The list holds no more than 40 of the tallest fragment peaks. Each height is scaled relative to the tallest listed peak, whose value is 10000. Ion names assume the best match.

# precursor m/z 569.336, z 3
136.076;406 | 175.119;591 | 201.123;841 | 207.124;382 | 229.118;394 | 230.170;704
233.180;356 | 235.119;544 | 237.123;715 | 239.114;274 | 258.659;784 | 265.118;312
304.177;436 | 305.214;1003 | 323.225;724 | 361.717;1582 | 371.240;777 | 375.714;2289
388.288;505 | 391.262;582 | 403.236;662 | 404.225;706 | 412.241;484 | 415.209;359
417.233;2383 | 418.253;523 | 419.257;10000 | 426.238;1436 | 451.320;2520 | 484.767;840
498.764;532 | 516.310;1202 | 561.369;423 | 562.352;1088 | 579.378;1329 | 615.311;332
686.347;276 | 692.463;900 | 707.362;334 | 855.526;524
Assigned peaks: 451.32 [y1 +K(+304.21)], 579.38 [y2 +Q], 692.46 [y3 +I], 855.53 [y4 +Y], 419.26 [b1 +(+304.21)-N], 516.31 [b2 +P], 375.71 [b4^2+ +PH], 426.24 [b5^2+ +T], 561.37 [y2-H2O], 562.35 [y2-NH3], 417.23 [b5-H2O^2+], 498.76 [b6-H2O^2+], 391.26 [a1], 207.12 [PH-CO internal], 235.12 [PH internal], 237.12 [TY-CO internal], 239.11 [HT internal], 265.12 [TY internal], 136.08 [imm(Y)], 305.21 [intact tag]
Sequences that fit:
1) (+304.21)-NPPHTYIQK(+304.21) (prob. 0.99)
Mods: a TMTpro tag on the N-terminus and a TMTpro tag on K9
Theoretical neutral mass: 1704.9808 Da
Share of listed intensity explained: 70%
Bond coverage: 7 of 8
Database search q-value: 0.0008

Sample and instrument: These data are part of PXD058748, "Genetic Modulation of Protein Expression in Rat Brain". Species: Rattus norvegicus. Sample conditions: material: whole brain. Digestion of the proteins employed trypsin. The peptide ions were fragmented by HCD; the mass spectrometer was Orbitrap Fusion.